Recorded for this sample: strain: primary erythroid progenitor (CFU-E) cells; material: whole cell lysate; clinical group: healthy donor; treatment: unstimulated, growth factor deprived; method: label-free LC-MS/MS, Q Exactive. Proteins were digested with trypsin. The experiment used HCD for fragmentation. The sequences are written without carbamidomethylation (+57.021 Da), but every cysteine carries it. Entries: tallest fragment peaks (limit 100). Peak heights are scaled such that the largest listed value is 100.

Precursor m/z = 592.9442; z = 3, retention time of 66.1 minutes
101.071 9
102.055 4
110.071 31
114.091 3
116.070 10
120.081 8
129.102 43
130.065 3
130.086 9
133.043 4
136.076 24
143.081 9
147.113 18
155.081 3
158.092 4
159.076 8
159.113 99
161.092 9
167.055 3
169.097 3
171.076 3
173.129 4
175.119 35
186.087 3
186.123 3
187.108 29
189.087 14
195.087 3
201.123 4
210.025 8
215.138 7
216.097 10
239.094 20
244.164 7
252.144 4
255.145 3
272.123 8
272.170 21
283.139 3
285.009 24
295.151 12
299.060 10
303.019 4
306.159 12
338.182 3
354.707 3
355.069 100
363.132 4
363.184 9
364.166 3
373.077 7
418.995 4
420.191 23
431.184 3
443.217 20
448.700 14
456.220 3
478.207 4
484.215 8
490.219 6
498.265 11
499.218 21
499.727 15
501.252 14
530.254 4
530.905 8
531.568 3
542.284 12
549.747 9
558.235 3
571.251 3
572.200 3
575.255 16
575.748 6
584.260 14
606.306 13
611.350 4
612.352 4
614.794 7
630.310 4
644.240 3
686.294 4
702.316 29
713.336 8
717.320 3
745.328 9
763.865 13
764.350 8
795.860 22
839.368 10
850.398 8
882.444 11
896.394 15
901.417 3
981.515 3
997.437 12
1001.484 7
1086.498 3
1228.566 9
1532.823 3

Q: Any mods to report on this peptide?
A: Yes. What should be reported: oxidation on M6.

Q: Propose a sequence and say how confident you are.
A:
1) SVTGGM(ox)CSVYLKDSEK, 0.99

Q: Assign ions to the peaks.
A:
y1+: 147.113
y3+: 363.184
y4+: 478.207
y5+: 606.306
y7+: 882.444
y8+: 981.515
y10+: 1228.566
y10++: 614.794
y13++: 745.328
y14++: 795.860
y14+++: 530.905
b2+: 187.108
y1-H2O+: 129.102
y1-NH3+: 130.086
y2-NH3++: 130.065
y5-NH3++: 295.151
y13-CH4SO++: 713.336
b2-H2O+: 169.097
a2+: 159.113
internal TGG: 216.097
internal TGGM(ox): 363.132
imm. E: 102.055
imm. C(cam): 133.043
imm. Y: 136.076